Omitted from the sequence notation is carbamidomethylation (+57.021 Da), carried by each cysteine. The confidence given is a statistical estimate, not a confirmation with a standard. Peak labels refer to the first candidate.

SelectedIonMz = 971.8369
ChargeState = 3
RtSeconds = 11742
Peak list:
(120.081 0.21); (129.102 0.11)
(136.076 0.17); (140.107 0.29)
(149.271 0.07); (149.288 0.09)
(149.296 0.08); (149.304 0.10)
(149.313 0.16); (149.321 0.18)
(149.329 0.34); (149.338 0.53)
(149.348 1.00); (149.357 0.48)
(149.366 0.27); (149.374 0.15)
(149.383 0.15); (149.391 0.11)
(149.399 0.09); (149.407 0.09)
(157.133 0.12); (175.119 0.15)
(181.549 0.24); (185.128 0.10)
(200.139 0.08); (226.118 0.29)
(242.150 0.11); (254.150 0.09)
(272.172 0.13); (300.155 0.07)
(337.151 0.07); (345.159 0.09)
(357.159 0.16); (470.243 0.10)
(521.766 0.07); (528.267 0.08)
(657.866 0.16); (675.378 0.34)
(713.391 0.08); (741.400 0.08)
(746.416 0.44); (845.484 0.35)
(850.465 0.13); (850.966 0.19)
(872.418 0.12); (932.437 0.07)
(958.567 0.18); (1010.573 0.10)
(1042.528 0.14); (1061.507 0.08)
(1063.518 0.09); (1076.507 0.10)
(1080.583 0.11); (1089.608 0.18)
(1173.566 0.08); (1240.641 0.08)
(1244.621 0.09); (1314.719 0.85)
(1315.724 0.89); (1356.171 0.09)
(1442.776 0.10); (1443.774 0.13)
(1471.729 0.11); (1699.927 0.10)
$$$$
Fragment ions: 175.119 y1+ +R, 675.378 y7+, 746.416 y8+ +A, 845.484 y9+ +V, 958.567 y10+ +L, 1089.608 y11+ +M, 1314.719 y13+ +PQ, 657.866 y13++, 1442.776 y14+ +Q, 528.267 b4+, 872.418 b6+ +CK[Propionyl], 1042.528 b8+ +VA, 521.766 b8++, 1173.566 b9+ +M, 1471.729 b12+ +ANI, 357.159 internal PQM, 470.243 internal PQML, 1315.724 y13+ 13C, 1443.774 y14+ 13C
Peptide call: DLDK[Propionyl]CK[Propionyl]VAMANIQPQMLVAGATSIAR
P(correct): 0.85
Monoisotopic mass: 2912.4922 Da
Precursor mass error: -1.1 ppm
Protein: Vinculin (VCL, P18206)
Residues: 733-758
Organism: Homo sapiens

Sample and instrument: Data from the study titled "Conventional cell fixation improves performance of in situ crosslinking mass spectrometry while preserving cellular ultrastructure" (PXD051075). The study's record names Escherichia coli and Homo sapiens. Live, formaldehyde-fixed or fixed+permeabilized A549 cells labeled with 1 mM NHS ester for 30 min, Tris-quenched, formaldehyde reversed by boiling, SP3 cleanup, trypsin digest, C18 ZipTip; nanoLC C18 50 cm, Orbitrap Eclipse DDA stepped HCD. The peptides result from digestion with trypsin. Data were collected with HCD fragmentation on Orbitrap Eclipse.